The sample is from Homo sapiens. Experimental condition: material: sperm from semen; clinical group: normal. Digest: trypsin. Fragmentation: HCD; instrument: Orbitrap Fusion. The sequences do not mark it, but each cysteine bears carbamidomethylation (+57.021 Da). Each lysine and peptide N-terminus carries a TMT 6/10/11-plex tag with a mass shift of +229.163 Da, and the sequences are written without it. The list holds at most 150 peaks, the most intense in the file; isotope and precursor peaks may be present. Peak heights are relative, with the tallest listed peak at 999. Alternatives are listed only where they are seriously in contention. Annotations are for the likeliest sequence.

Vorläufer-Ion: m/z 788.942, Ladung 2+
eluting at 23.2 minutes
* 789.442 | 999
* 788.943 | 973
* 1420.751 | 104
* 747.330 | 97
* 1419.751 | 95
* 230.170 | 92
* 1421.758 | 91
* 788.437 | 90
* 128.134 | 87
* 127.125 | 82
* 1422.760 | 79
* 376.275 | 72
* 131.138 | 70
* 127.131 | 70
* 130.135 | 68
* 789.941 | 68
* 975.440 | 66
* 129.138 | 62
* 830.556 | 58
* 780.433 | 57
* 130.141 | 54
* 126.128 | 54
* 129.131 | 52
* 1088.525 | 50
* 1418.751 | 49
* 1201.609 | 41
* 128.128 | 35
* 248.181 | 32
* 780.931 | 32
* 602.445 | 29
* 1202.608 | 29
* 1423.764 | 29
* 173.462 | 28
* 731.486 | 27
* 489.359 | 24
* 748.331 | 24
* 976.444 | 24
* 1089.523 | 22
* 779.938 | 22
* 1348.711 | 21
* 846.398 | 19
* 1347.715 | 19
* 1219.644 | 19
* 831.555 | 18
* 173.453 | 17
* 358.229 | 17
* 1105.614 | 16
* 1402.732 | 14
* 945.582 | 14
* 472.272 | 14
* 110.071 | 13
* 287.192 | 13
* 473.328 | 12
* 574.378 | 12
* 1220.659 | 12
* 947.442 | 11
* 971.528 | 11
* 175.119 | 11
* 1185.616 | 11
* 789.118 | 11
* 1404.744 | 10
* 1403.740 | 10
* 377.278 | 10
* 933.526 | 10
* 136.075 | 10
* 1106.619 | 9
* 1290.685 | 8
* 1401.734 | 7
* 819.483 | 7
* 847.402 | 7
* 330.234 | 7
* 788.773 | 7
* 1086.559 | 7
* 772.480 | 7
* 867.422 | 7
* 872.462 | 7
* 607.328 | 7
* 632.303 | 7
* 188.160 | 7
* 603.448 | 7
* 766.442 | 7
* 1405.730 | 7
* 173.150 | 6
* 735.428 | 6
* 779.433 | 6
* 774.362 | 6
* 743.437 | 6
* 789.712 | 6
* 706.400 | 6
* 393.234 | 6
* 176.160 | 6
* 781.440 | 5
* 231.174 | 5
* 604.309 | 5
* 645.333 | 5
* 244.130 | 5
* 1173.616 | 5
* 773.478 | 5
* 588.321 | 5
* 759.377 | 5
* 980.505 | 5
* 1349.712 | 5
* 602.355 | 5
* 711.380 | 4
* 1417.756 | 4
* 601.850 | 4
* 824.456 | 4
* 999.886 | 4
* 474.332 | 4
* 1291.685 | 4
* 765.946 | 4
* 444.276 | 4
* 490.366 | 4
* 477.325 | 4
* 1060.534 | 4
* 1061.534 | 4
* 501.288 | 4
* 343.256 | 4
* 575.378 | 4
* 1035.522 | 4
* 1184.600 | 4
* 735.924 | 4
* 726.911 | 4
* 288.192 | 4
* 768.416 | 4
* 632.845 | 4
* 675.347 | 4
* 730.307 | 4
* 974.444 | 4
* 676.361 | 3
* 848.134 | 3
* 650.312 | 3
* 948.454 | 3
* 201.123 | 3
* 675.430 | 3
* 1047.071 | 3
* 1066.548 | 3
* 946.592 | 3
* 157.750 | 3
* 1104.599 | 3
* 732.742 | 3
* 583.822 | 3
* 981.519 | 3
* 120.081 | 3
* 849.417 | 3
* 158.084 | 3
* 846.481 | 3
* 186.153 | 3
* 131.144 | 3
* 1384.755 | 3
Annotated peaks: 376.275 is y1 +K, 489.359 is y2 +L, 602.445 is y3 +L, 731.486 is y4 +E, 830.556 is y5 +V, 945.582 is y6 +D, 1105.614 is y7 +C, 1290.685 is y9 +AN, 287.192 is b1 +G, 358.229 is b2 +A, 472.272 is b3 +N, 632.303 is b4 +C, 747.330 is b5 +D, 846.398 is b6 +V, 975.440 is b7 +E, 1088.525 is b8 +L, 1201.609 is b9 +L, 730.307 is b5-NH3, 330.234 is a2, 444.276 is a3, 604.309 is a4, 947.442 is a7, 1060.534 is a8, 1173.616 is a9, 779.938 is precursor-H2O^2, 780.433 is precursor-NH3^2, 788.943 is precursor^2, 230.170 is whole tag, 126.128 is reporter ion, 127.125 is reporter ion, 127.131 is reporter ion, 128.128 is reporter ion, 128.134 is reporter ion, 129.131 is reporter ion, 129.138 is reporter ion, 130.135 is reporter ion, 130.141 is reporter ion, 131.138 is reporter ion, 131.144 is reporter ion, 231.174 is whole tag 13C, 288.192 is b1 13C, 377.278 is y1 13C, 490.366 is y2 13C, 603.448 is y3 13C, 748.331 is b5 13C, 780.931 is precursor-NH3^2 13C, 781.440 is precursor-NH3^2 13C2, 789.442 is precursor^2 13C, 789.941 is precursor^2 13C2, 831.555 is y5 13C, 847.402 is b6 13C, 946.592 is y6 13C, 976.444 is b7 13C, 1061.534 is a8 13C, 1089.523 is b8 13C, 1106.619 is y7 13C, 1202.608 is b9 13C, 1291.685 is y9 13C
Rank 1: GANCDVELLK
Conf.: high
Modifications: only the fixed ones | Formula: C62[13C]8H119N15[15N]2O21S | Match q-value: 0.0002 | Species: Homo sapiens | Order not fixed by the main ion series: none